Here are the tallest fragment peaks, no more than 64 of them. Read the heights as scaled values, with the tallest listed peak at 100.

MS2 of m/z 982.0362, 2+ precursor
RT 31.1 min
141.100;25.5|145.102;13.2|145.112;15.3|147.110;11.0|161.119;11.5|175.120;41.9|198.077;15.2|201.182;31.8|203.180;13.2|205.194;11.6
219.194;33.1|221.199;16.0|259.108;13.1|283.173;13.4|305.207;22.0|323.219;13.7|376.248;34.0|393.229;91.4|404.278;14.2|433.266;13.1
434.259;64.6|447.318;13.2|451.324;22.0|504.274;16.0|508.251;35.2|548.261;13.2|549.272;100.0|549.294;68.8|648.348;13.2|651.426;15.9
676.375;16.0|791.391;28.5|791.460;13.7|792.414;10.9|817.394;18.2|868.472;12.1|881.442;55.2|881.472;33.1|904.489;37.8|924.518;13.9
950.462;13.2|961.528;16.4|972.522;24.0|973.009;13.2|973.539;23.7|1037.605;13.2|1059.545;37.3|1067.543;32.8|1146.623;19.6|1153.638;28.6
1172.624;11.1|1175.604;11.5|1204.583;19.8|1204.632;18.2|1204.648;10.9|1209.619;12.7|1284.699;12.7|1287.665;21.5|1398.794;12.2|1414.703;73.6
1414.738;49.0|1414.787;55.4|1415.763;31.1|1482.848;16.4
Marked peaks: 175.120 (y1), 791.391 (y7), 904.489 (y8), 1067.543 (y9), 1204.632 (y10), 1414.738 (y12), 434.259 (b1), 549.272 (b2), 1059.545 (b6), 1172.624 (b7), 973.009 (parent-H2O²⁺)
Best candidate: [iTRAQ8plex]-EDPLHYLPSGFVER
Assignment confidence: almost certain, 99%
Other possibilities: nothing close
Mods: an iTRAQ 8-plex tag on the N-terminus
Elemental formula: C83[13C]7H135N22[15N]O26
Precursor mass error: +21.6 ppm
Intensity explained: 27%

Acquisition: Species of origin: Arachis hypogaea. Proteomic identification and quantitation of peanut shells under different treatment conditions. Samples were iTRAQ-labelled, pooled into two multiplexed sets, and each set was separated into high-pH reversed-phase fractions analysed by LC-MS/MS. The sample: run type: fraction series; material: shell; extract: high-pH reversed-phase peptide fraction; itraq channels: mixed treatment conditions. The enzyme used for digestion was trypsin. MS instrument: TripleTOF 5600.